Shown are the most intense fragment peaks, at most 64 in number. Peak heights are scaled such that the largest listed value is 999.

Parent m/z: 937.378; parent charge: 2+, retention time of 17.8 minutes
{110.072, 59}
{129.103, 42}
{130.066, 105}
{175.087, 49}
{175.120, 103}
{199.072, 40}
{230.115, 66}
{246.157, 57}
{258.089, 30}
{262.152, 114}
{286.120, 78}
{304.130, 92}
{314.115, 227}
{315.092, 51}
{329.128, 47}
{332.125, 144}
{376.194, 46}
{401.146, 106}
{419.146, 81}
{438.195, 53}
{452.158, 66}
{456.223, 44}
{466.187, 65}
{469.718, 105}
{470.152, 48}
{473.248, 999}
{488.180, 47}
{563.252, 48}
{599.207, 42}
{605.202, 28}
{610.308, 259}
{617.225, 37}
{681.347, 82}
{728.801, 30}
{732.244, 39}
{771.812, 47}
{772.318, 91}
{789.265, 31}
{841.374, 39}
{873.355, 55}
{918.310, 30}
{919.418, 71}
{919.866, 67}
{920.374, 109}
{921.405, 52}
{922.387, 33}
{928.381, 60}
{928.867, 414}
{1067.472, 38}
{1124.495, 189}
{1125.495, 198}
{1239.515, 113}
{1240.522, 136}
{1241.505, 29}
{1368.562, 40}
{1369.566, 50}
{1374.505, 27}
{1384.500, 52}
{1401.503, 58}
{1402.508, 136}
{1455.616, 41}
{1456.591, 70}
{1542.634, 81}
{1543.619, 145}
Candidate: EW[Oxidation]SSEDGEPC[Carbamidomethyl]AHPNSR
How sure: 75%
Observed mass: 1872.741 Da
Fragment ions: 110.072 -> immonium H, 175.120 -> y_1, 258.089 -> int PC[Carbamidomethyl], 262.152 -> y_2, 304.130 -> a_2, 314.115 -> b_2-H2O, 329.128 -> int PC[Carbamidomethyl]A, 332.125 -> b_2, 376.194 -> y_3, 401.146 -> b_3-H2O, 456.223 -> y_4-NH3, 466.187 -> int PC[Carbamidomethyl]AH, 469.718 -> y_8++, 473.248 -> y_4, 488.180 -> b_4-H2O, 610.308 -> y_5, 617.225 -> b_5-H2O, 681.347 -> y_6, 732.244 -> b_6-H2O, 771.812 -> y_14++, 789.265 -> b_7-H2O, 841.374 -> y_7, 918.310 -> b_8-H2O, 921.405 -> y_8-NH3, 928.381 -> p-H2O++, 928.867 -> p-NH3++, 1067.472 -> y_9, 1124.495 -> y_10, 1125.495 -> y_10 isotope, 1239.515 -> y_11, 1240.522 -> y_11 isotope, 1368.562 -> y_12, 1369.566 -> y_12 isotope, 1401.503 -> b_12, 1542.634 -> y_14

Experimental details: Organism of origin: Homo sapiens. Proteins were cut into peptides with trypsin. Acquisition: HCD on Q Exactive.